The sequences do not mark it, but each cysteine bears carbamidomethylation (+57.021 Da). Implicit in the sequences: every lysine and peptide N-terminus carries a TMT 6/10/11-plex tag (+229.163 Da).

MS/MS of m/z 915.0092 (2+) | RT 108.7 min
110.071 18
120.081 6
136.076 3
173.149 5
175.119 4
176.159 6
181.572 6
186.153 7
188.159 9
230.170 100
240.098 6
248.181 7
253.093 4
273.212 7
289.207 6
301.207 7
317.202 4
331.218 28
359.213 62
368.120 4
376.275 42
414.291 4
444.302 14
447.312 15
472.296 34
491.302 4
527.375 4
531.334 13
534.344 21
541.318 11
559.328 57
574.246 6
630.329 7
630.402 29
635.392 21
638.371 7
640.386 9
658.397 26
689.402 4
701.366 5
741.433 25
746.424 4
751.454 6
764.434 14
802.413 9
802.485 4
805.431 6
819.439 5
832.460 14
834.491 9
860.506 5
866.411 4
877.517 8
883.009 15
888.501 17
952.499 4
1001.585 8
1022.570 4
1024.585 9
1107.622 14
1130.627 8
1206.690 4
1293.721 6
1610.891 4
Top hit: ELSVM[Oxidation]FIETSAK
Confidence: confident, 99%
Elemental formula: C76[13C]8H139N15[15N]2O25S
Calculated monoisotopic mass: 1828.0058 Da
Error: -1.1 ppm
Intensity explained: 75%
Backbone bonds with an ion: 11 of 11
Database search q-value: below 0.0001
Precursor neutral mass: 1828.004 Da
Fragment ions: imm. F 120.08; whole tag 230.17; a1 331.22; b1 359.21; y1 376.28; a2 444.30; y2 447.31; b2 472.30; a3 531.33; y3 534.34; b3-H2O 541.32; b3 559.33; a4 630.40; y4 635.39; b4-H2O 640.39; b4 658.40; b5-CH4SO 741.43; y5-H2O 746.42; y5 764.43; b5 805.43; y6 877.52; precursor-CH4SO²⁺ 883.01; b6-CH4SO 888.50; b6 952.50; b7-CH4SO 1001.59; y7 1024.59; y8-CH4SO 1107.62; b8-CH4SO 1130.63; y9-CH4SO 1206.69; y10-CH4SO 1293.72

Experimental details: Taxon: Mus musculus. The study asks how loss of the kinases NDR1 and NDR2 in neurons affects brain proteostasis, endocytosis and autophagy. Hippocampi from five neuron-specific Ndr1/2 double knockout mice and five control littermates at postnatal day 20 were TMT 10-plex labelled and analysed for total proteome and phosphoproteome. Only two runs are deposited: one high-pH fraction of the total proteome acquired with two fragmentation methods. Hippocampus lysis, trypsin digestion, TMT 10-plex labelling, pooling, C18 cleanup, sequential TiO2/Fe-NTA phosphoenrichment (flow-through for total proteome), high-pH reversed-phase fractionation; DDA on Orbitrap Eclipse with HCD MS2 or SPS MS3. The sample: strain: C57BL/6J background; material: hippocampus; time: postnatal day 20; extract: total proteome (phospho-enrichment flow-through), high-pH reversed-phase fraction; tmt mix: 5 control and 5 Ndr1/2 double knockout hippocampi; fraction: high-pH fraction 4. Enzyme used for proteolysis: trypsin. Fragmentation: HCD; instrument: Orbitrap Eclipse.